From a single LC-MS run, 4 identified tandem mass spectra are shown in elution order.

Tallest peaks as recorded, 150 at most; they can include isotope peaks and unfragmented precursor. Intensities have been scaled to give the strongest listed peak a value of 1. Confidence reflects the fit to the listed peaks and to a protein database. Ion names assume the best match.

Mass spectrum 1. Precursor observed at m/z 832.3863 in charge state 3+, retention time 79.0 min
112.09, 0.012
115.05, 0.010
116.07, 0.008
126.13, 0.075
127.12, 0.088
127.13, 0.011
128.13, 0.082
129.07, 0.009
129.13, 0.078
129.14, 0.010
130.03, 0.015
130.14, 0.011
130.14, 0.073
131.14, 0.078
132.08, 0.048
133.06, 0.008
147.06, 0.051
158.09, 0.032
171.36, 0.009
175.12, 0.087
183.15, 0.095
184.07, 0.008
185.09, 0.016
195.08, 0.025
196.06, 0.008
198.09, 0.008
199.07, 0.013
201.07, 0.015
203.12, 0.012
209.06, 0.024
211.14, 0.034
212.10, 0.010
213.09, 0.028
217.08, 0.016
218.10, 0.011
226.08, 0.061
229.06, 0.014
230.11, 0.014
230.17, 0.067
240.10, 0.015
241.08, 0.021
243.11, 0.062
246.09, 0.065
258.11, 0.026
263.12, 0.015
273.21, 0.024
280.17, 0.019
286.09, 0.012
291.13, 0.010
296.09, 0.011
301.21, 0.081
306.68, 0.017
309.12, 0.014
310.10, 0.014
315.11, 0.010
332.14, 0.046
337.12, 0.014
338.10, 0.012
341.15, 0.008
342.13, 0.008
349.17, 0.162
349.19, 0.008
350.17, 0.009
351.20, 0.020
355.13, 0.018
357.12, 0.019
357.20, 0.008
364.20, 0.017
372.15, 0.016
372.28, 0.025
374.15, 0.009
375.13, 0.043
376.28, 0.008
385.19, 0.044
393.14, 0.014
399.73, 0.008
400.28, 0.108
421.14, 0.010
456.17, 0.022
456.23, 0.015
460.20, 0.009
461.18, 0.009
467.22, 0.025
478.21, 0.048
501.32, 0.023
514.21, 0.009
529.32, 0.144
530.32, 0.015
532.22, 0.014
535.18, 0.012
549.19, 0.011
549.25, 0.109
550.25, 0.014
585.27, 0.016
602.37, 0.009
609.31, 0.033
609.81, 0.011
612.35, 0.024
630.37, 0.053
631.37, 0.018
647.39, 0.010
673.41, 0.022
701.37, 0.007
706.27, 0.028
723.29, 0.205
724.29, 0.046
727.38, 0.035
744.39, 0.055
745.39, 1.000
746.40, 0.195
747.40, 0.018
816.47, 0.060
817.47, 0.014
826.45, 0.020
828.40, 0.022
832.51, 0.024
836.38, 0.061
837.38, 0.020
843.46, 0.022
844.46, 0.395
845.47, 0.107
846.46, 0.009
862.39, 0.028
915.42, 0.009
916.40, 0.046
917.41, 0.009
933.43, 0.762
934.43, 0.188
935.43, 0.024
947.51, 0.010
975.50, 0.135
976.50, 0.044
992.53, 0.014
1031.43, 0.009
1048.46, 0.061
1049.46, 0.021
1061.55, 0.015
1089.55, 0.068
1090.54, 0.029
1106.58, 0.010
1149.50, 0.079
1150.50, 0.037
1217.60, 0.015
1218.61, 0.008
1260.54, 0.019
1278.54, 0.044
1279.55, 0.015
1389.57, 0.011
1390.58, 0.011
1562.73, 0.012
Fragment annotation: 112.09: imm. R-17, 126.13: tag reporter, 127.12: tag reporter, 127.13: tag reporter, 128.13: tag reporter, 129.13: tag reporter, 129.14: tag reporter, 130.14: tag reporter, 130.14: tag reporter, 131.14: tag reporter, 158.09: y1-17, 175.12: y1, 183.15: internal-PL-28, 185.09: internal-DP-28, 199.07: internal-TD-18, 211.14: internal-PL, 213.09: internal-DP, 217.08: internal-TD, 218.10: internal-MN-28, 230.11: internal-QE-28, 230.17: whole tag, 240.10: internal-QE-18, 243.11: internal-NQ, 246.09: internal-MN, 258.11: internal-QE, 273.21: a1, 301.21: b1, 332.14: y2-17, 349.17: y2, 350.17: y2 M+1, 357.12: internal-C[+71.0371]AE-18, 372.15: internal-NQE, 372.28: a2, 374.15: internal-MNQ, 375.13: internal-C[+71.0371]AE, 385.19: internal-PLC[+71.0371], 400.28: b2, 456.23: internal-PLC[+71.0371]A, 460.20: y3-18, 461.18: y3-17, 467.22: y7^2+, 478.21: y3, 501.32: a3, 529.32: b3, 530.32: b3 M+1, 532.22: y4-17, 549.25: y4, 550.25: y4 M+1, 585.27: internal-PLC[+71.0371]AE, 602.37: a4, 612.35: b4-18, 630.37: b4, 631.37: b4 M+1, 706.27: y5-17, 723.29: y5, 724.29: y5 M+1, 727.38: b5-18, 745.39: b5, 746.40: b5 M+1, 747.40: b5 M+2, 816.47: a6, 817.47: a6 M+1, 826.45: b6-18, 836.38: y6, 837.38: y6 M+1, 844.46: b6, 845.47: b6 M+1, 846.46: b6 M+2, 915.42: y7-18, 916.40: y7-17, 917.41: y7-17 M+1, 933.43: y7, 934.43: y7 M+1, 935.43: y7 M+2, 947.51: a7, 975.50: b7, 976.50: b7 M+1, 1031.43: y8-17, 1048.46: y8, 1049.46: y8 M+1, 1061.55: a8, 1089.55: b8, 1149.50: y9, 1150.50: y9 M+1, 1217.60: b9, 1218.61: b9 M+1, 1260.54: y10-18, 1278.54: y10, 1279.55: y10 M+1, 1389.57: y11-17, 1562.73: b12
Proposed peptides:
1. [+229.1629]-AVETDVMNQETDPLC[+71.0371]AEC[+71.0371]R 0.90

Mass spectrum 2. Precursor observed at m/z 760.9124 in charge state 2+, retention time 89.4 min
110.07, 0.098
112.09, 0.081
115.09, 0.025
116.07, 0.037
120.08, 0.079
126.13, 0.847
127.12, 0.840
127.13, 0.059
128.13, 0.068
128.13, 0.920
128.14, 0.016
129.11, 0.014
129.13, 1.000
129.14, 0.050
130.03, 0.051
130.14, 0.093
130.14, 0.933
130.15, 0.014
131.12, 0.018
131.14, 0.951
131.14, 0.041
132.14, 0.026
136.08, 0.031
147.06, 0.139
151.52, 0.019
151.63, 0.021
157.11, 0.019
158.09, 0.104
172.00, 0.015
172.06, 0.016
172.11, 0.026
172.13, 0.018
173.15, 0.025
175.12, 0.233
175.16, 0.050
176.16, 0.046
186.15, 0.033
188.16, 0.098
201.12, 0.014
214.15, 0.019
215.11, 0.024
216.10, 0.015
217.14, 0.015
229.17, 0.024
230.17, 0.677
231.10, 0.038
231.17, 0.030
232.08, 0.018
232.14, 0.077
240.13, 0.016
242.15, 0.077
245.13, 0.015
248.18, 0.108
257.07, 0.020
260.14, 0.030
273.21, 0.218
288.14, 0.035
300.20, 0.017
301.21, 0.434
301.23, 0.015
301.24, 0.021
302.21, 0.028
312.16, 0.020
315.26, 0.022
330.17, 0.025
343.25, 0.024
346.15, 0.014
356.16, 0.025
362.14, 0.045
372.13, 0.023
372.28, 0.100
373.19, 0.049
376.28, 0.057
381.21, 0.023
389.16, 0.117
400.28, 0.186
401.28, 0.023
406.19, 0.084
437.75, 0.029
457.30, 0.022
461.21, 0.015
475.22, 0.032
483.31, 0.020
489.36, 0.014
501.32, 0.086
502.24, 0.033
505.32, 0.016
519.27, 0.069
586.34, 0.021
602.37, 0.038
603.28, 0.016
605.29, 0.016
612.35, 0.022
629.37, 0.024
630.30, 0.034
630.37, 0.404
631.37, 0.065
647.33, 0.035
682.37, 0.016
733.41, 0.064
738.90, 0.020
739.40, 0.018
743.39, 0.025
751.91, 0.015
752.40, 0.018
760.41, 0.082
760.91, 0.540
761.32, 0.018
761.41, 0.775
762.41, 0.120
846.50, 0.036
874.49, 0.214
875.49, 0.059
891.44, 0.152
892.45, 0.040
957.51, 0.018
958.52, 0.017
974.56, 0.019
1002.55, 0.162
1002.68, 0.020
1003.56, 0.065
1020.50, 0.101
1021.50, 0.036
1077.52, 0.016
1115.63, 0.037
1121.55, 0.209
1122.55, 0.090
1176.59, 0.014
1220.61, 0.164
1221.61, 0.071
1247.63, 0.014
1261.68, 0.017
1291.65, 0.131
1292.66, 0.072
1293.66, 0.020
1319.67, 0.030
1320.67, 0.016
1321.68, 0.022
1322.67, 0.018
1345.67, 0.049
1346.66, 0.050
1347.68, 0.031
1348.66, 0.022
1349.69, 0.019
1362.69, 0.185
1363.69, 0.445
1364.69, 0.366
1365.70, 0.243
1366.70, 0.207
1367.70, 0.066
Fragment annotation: 112.09: imm. R-17, 126.13: tag reporter, 127.12: tag reporter, 127.13: tag reporter, 128.13: tag reporter, 128.13: tag reporter, 128.14: tag reporter, 129.11: imm. R, 129.13: tag reporter, 129.14: tag reporter, 130.14: tag reporter, 130.14: tag reporter, 130.15: tag reporter, 131.14: tag reporter, 131.14: tag reporter, 132.14: tag reporter M+1, 157.11: y1-18, 158.09: y1-17, 175.12: y1, 201.12: internal-VT, 214.15: internal-LQ-28, 215.11: y2-17, 217.14: internal-ML-28, 230.17: whole tag, 231.10: internal-TE, 231.17: whole tag M+1, 232.08: internal-C[+71.0371]G, 232.14: y2, 242.15: internal-LQ, 245.13: internal-ML, 260.14: internal-LC[+71.0371]-28, 273.21: a1, 288.14: internal-LC[+71.0371], 301.21: b1, 302.21: b1 M+1, 312.16: internal-VTE-18, 330.17: internal-VTE, 362.14: internal-TEM, 372.28: a2, 373.19: internal-MLQ, 389.16: y3-17, 400.28: b2, 401.28: b2 M+1, 406.19: y3, 461.21: internal-VTEM, 475.22: internal-TEML, 483.31: b3-18, 501.32: b3, 502.24: y4-17, 519.27: y4, 602.37: a4, 612.35: b4-18, 630.30: y5-17, 630.37: b4, 631.37: b4 M+1, 647.33: y5, 743.39: b5-18, 751.91: p-18^2+, 752.40: p-17^2+, 760.91: p^2+, 761.41: p^2+ M+1, 846.50: a6, 874.49: b6, 875.49: b6 M+1, 974.56: a7, 1002.55: b7, 1003.56: b7 M+1, 1020.50: y8, 1021.50: y8 M+1, 1115.63: b8, 1121.55: y9, 1122.55: y9 M+1, 1220.61: y10, 1221.61: y10 M+1
Proposed peptides:
1. [+229.1629]-AVTEMLQLC[+71.0371]GR 0.90

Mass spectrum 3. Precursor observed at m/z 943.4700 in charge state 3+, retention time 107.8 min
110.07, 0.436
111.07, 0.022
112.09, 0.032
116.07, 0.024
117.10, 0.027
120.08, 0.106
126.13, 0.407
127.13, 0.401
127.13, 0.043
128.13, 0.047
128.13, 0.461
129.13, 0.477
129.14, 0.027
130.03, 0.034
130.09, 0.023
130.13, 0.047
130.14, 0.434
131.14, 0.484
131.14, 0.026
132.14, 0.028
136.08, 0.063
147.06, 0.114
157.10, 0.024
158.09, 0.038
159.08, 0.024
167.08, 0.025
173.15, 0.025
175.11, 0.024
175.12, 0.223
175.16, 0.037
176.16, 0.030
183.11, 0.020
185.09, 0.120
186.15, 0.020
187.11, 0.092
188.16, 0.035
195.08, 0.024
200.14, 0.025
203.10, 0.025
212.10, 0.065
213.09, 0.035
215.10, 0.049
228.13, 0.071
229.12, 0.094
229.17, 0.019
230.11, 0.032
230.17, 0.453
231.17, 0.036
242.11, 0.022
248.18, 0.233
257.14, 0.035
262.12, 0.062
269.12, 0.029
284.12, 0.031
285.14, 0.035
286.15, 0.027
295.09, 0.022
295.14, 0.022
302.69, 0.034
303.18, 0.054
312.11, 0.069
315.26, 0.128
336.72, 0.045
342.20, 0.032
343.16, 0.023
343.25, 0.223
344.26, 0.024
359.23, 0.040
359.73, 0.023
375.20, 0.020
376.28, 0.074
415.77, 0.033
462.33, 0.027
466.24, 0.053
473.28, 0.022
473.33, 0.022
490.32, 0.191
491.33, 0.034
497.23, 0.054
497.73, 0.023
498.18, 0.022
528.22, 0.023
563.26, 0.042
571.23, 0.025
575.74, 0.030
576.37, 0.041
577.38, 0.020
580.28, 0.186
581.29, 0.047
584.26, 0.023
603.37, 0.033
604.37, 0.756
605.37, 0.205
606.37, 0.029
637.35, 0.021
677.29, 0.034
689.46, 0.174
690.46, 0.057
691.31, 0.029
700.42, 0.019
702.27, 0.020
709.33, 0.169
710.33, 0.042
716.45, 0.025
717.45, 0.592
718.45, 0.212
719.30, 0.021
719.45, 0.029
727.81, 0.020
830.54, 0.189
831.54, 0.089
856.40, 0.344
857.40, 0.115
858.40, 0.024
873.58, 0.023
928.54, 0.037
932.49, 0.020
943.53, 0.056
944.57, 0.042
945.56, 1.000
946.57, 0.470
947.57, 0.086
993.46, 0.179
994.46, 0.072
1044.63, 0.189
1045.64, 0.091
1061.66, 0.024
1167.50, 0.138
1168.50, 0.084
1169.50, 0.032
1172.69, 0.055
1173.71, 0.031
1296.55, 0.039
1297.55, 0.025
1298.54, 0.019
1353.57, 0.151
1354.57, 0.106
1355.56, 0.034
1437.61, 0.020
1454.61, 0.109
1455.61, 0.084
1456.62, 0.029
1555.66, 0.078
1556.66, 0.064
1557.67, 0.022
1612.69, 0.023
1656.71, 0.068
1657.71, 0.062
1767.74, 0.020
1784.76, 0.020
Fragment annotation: 110.07: imm. H, 111.07: imm. H M+1, 112.09: imm. R-17, 120.08: imm. F, 126.13: tag reporter, 127.13: tag reporter, 127.13: tag reporter, 128.13: tag reporter, 128.13: tag reporter, 129.13: tag reporter, 129.14: tag reporter, 130.13: tag reporter, 130.14: tag reporter, 131.14: tag reporter, 131.14: tag reporter, 132.14: tag reporter M+1, 136.08: imm. Y, 158.09: y1-17, 159.08: internal-TG, 175.11: internal-TT-28, 175.12: y1, 185.09: internal-TT-18, 187.11: internal-DV-28, 200.14: internal-NI-28, 203.10: internal-TT, 212.10: internal-QT-18, 215.10: internal-DV, 228.13: internal-NI, 229.12: internal-LD, 230.11: internal-QT, 230.17: whole tag, 231.17: whole tag M+1, 257.14: internal-HF-28, 262.12: internal-FN, 284.12: internal-C[+71.0371]H-28, 285.14: internal-HF, 286.15: y2-17, 303.18: y2, 312.11: internal-C[+71.0371]H, 315.26: a1, 342.20: internal-ILD, 343.16: internal-DVQ, 343.25: b1, 344.26: b1 M+1, 375.20: internal-FNI, 462.33: a2, 466.24: y3, 490.32: b2, 491.33: b2 M+1, 497.23: y7^2+, 497.73: y7^2+ M+1, 498.18: internal-GEC[+71.0371]H, 528.22: internal-HFEN, 563.26: y4-17, 575.74: y8-17^2+, 576.37: a3, 577.38: a3 M+1, 580.28: y4, 581.29: y4 M+1, 584.26: y8^2+, 604.37: b3, 605.37: b3 M+1, 677.29: y10^2+, 689.46: a4, 690.46: a4 M+1, 691.31: y5-18, 700.42: b4-17, 709.33: y5, 710.33: y5 M+1, 717.45: b4, 718.45: b4 M+1, 719.45: b4 M+2, 727.81: y11^2+, 830.54: b5, 831.54: b5 M+1, 856.40: y6, 857.40: y6 M+1, 858.40: y6 M+2, 928.54: b6-17, 945.56: b6, 946.57: b6 M+1, 947.57: b6 M+2, 993.46: y7, 994.46: y7 M+1, 1044.63: b7, 1045.64: b7 M+1, 1167.50: y8, 1168.50: y8 M+1, 1169.50: y8 M+2, 1172.69: b8, 1296.55: y9, 1297.55: y9 M+1, 1353.57: y10, 1354.57: y10 M+1, 1454.61: y11, 1455.61: y11 M+1, 1456.62: y11 M+2, 1555.66: y12, 1556.66: y12 M+1, 1557.67: y12 M+2, 1656.71: y13, 1657.71: y13 M+1, 1767.74: y14-17, 1784.76: y14
Proposed peptides:
1. [+229.1629]-LFNILDVQTTTGEC[+71.0371]HFENYQR 0.90

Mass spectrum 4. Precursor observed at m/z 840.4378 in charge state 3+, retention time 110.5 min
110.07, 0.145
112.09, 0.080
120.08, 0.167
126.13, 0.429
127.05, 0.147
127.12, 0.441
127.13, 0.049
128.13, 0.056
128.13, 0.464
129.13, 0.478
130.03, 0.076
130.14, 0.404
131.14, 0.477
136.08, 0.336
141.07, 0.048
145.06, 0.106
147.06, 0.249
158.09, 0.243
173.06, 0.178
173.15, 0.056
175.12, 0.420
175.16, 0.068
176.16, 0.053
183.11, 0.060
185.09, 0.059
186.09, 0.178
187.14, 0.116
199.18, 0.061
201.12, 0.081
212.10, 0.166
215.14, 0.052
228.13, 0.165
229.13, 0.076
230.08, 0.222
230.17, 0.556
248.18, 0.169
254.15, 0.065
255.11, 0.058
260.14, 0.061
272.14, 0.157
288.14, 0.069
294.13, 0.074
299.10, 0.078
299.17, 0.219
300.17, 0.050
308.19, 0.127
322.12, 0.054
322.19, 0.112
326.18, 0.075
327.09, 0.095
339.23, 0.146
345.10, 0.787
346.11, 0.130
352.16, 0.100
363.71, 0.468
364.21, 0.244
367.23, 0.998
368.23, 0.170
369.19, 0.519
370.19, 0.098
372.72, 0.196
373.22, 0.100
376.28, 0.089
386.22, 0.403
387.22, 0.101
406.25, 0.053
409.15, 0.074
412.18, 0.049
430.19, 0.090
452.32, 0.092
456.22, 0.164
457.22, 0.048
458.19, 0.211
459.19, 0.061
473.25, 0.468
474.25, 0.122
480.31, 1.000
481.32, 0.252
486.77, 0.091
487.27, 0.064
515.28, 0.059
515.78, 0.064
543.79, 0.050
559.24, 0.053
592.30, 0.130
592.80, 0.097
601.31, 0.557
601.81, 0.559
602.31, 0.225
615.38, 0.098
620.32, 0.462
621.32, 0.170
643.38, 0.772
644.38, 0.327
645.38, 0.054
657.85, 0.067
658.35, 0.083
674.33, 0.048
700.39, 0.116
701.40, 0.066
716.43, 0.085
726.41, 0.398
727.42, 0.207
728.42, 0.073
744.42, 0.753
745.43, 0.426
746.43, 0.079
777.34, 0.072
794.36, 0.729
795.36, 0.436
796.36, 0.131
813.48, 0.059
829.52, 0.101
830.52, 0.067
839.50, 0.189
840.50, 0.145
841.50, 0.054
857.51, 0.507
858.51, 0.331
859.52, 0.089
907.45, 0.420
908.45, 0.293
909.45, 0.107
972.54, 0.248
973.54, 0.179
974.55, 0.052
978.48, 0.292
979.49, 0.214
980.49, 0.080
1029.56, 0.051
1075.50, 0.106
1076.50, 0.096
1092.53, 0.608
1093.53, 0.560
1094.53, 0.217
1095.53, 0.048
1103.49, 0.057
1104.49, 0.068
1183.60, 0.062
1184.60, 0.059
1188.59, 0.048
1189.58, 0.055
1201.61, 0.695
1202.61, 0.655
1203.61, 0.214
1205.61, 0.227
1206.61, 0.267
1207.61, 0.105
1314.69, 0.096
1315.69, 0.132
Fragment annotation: 110.07: imm. H, 112.09: imm. R-17, 120.08: imm. F, 126.13: tag reporter, 127.12: tag reporter, 127.13: tag reporter, 128.13: tag reporter, 128.13: tag reporter, 129.13: tag reporter, 130.14: tag reporter, 131.14: tag reporter, 136.08: imm. Y, 145.06: internal-DG-28, 158.09: y1-17, 173.06: internal-DG, 175.12: y1, 185.09: internal-SP, 186.09: internal-NA, 187.14: internal-TL-28, 212.10: internal-PN, 215.14: internal-TL, 228.13: internal-IN, 230.08: internal-DGG, 230.17: whole tag, 260.14: internal-LC[+71.0371]-28, 272.14: y2-17, 288.14: internal-LC[+71.0371], 294.13: internal-C[+71.0371]F-28, 299.17: internal-INA, 300.17: internal-INA M+1, 322.12: internal-C[+71.0371]F, 322.19: b3^2+, 339.23: a1, 345.10: internal-DGGD, 346.11: internal-DGGD M+1, 363.71: b4-18^2+, 364.21: b4-18^2+ M+1, 367.23: b1, 368.23: b1 M+1, 369.19: y3-17, 370.19: y3-17 M+1, 372.72: b4^2+, 373.22: b4^2+ M+1, 386.22: y3, 387.22: y3 M+1, 409.15: internal-C[+71.0371]FS, 452.32: a2, 456.22: y4-17, 457.22: y4-17 M+1, 473.25: y4, 474.25: y4 M+1, 480.31: b2, 481.32: b2 M+1, 486.77: b6^2+, 487.27: b6^2+ M+1, 515.28: b7^2+, 515.78: b7^2+ M+1, 543.79: b8^2+, 592.30: b9-18^2+, 592.80: b9-18^2+ M+1, 601.31: b9^2+, 601.81: b9^2+ M+1, 602.31: b9^2+ M+2, 615.38: a3, 620.32: y5, 621.32: y5 M+1, 643.38: b3, 644.38: b3 M+1, 645.38: b3 M+2, 657.85: b10^2+, 658.35: b10^2+ M+1, 716.43: a4, 726.41: b4-18, 727.42: b4-18 M+1, 728.42: b4-18 M+2, 744.42: b4, 745.43: b4 M+1, 746.43: b4 M+2, 777.34: y6-17, 794.36: y6, 795.36: y6 M+1, 796.36: y6 M+2, 829.52: a5, 830.52: a5 M+1, 857.51: b5, 858.51: b5 M+1, 859.52: b5 M+2, 907.45: y7, 908.45: y7 M+1, 909.45: y7 M+2, 972.54: b6, 973.54: b6 M+1, 974.55: b6 M+2, 978.48: y8, 979.49: y8 M+1, 980.49: y8 M+2, 1029.56: b7, 1075.50: y9-17, 1076.50: y9-17 M+1, 1092.53: y9, 1093.53: y9 M+1, 1094.53: y9 M+2, 1095.53: y9 M+3, 1183.60: b9-18, 1184.60: b9-18 M+1, 1188.59: y10-17, 1189.58: y10-17 M+1, 1201.61: b9, 1202.61: b9 M+1, 1203.61: b9 M+2, 1205.61: y10, 1206.61: y10 M+1, 1207.61: y10 M+2, 1314.69: b10, 1315.69: b10 M+1
Proposed peptides:
1. [+229.1629]-HLYTLDGGDIINALC[+71.0371]FSPNR 0.90

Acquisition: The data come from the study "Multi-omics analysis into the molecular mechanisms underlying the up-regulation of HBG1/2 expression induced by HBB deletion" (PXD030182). The specimen is from Homo sapiens. FASP trypsin digestion, 6-plex TMT labelling, HPLC peptide fractionation, TiO2 phosphopeptide enrichment; nano-LC (EASY-nLC 1000) C18 gradient with formic acid/acetonitrile, Orbitrap Exploris 480, DDA top-15 HCD. Sample details: strain: HUDEP2; material: cells; mixed conditions: wild type and HBB knockout. Proteins were proteolysed with trypsin. Dissociation method: HCD.